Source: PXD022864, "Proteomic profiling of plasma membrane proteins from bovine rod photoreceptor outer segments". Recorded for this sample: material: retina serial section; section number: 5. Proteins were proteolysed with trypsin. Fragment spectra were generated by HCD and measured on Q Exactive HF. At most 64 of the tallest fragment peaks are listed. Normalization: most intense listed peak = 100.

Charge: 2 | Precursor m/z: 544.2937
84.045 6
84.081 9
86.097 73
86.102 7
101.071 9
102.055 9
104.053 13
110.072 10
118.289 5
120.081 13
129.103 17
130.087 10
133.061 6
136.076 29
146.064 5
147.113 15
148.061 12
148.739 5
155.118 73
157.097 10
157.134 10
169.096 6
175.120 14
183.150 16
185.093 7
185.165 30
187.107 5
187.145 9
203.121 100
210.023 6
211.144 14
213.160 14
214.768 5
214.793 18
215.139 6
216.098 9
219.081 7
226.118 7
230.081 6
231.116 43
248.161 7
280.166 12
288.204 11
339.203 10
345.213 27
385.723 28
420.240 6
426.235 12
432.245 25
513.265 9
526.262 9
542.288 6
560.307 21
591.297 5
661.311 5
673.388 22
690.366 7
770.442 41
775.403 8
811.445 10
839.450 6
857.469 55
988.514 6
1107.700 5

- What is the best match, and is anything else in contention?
  VMSPLQSPTK
Match probability: 99%

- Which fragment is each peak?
  84.045  Imm-Q-NH3
84.081  Imm-K-NH3
86.097  Imm-L/I
101.071  Imm-Q
104.053  Imm-M
129.103  y1-H2O
130.087  y1-NH3
147.113  y1
157.097  int. SP-CO
183.150  int. PL-CO
185.093  int. SP
203.121  a2
211.144  int. PL
216.098  int. QS
219.081  int. MS
231.116  b2
248.161  y2
339.203  int. PLQ
345.213  y3
385.723  y7²⁺
420.240  y8-H2O²⁺
426.235  int. SPLQ
432.245  y4
542.288  y5-H2O
560.307  y5
673.388  y6
770.442  y7
857.469  y8
988.514  y9

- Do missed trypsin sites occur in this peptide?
  No missed sites.

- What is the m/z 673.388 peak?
  The peak at m/z 673.388 belongs to y6, i.e. the last 6 residues (LQSPTK), charge 1+.

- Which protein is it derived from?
  Pleckstrin homology domain-containing family A member 7 (Plekha7, Q3UIL6, Mus musculus), residues 898 to 907.

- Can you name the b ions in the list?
  b2.